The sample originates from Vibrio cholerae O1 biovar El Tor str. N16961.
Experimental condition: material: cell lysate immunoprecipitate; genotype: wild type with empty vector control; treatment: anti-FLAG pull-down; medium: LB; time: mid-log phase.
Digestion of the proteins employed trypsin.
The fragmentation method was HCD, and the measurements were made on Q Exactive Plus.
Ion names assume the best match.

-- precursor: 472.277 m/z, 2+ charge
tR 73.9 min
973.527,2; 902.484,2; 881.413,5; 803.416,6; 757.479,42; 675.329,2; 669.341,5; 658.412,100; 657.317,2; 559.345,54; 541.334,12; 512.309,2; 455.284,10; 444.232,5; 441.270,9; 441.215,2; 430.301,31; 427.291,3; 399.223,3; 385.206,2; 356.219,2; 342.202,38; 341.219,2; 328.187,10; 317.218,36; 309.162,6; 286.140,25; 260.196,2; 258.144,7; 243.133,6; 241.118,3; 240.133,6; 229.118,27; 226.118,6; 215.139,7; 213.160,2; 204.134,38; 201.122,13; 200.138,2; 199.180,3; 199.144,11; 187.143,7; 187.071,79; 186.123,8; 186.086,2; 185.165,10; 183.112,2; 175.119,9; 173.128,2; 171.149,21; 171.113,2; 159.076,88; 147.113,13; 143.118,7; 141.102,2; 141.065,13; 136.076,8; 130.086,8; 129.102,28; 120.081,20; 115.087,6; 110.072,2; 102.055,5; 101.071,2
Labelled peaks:
  147.113 y1 +K
  204.134 y2 +G
  317.218 y3 +L
  430.301 y4 +L
  559.345 y5 +E
  658.412 y6 +V
  757.479 y7 +V
  187.071 b2 +DA
  286.140 b3 +V
  385.206 b4 +V
  129.102 y1-18
  130.086 y1-17
  186.123 y2-18
  541.334 y5-18
  159.076 a2
  258.144 a3
  143.118 AV-28 internal
  171.113 AV internal
  171.149 VV-28 internal
  199.144 VV internal
  201.122 VE-28 internal
  215.139 EL-28 internal
  229.118 VE internal
  243.133 EL internal
  328.187 VVE internal
  342.202 VEL internal
  356.219 ELL internal
  399.223 AVVE internal
  441.270 VVEL internal
  455.284 VELL internal
  102.055 immonium E
Peptide: DAVVELLGK [0.99]
Mods: none | Matched intensity: 83% | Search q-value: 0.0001 | Protein: Flagellar protein FliL (VC_0097, Q9KVP4) | Residues whose order the peaks leave open: D1-A2